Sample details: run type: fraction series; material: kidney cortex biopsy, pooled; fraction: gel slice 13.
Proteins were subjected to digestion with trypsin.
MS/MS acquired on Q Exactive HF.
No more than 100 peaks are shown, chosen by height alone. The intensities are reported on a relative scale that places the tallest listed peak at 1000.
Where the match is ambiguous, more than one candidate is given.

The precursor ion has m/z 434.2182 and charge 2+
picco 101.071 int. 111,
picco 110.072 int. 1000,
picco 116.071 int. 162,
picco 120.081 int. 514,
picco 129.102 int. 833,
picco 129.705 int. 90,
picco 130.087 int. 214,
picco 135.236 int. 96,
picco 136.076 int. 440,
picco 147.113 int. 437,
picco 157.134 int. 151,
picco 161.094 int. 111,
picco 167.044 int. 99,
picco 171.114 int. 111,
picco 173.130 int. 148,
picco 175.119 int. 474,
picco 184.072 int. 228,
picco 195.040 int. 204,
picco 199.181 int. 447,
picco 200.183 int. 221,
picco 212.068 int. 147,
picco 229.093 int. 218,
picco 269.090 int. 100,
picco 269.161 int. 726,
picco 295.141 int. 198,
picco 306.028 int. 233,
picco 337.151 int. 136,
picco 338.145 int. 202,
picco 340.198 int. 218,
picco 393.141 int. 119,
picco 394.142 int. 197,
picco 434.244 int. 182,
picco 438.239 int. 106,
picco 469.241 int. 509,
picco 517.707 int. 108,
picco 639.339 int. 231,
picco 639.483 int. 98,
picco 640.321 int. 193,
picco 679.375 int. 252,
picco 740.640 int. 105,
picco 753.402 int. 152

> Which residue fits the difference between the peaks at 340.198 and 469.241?
The match is glutamate (E): gap 129.043, residue mass 129.043.

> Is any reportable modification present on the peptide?
None to report.

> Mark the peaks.
269.161 -> y2+ +HL, 340.198 -> y3+ +A, 469.241 -> y4+ +E, 229.093 -> b2+ +NN, 212.068 -> b2-NH3+, 269.090 -> b3-NH3+, 338.145 -> int EAH, 110.072 -> immonium H

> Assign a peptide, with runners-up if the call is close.
NNGLEAHL - very high, 99%

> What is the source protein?
Cytosolic beta-glucosidase (GBA3, Q9H227), residues 462 to 469.

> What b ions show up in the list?
b2.